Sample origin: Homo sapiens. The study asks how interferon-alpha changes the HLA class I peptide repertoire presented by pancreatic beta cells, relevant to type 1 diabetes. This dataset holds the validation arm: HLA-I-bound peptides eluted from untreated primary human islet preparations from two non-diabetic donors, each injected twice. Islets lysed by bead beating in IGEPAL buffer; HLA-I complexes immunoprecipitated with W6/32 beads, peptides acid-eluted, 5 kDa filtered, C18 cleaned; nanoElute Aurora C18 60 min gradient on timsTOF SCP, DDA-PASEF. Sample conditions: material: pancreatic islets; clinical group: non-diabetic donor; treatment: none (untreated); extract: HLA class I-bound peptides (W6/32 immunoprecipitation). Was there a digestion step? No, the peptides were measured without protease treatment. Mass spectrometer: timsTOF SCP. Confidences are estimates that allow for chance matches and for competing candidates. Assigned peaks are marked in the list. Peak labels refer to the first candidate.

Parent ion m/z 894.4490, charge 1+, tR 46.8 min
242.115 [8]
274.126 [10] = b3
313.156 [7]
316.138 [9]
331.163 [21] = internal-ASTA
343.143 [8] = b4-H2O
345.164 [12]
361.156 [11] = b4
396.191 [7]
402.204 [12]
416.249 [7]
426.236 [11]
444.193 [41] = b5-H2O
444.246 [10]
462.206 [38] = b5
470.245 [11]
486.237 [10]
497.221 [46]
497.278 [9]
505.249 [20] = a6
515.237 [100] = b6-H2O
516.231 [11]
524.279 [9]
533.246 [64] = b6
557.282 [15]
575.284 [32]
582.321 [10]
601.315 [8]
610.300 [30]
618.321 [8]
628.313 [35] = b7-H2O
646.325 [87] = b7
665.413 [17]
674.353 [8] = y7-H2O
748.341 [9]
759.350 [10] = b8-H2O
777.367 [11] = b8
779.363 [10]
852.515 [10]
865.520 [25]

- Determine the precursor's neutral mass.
  893.442 Da, i.e. (m/z − 1.00728) × 1.

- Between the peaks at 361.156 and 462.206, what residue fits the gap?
  The gap is 101.050, which matches threonine (T), residue mass 101.048.

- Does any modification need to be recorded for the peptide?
  No reportable modification.

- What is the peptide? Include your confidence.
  {"AMASTAIMV": 0.99}

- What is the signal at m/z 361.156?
  Peak at m/z 361.156, assigned b4: the first 4 residues (AMAS), charge 1+.

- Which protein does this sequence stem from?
  Protein orai-3 (ORAI3, Q9BRQ5), residues 245 to 253.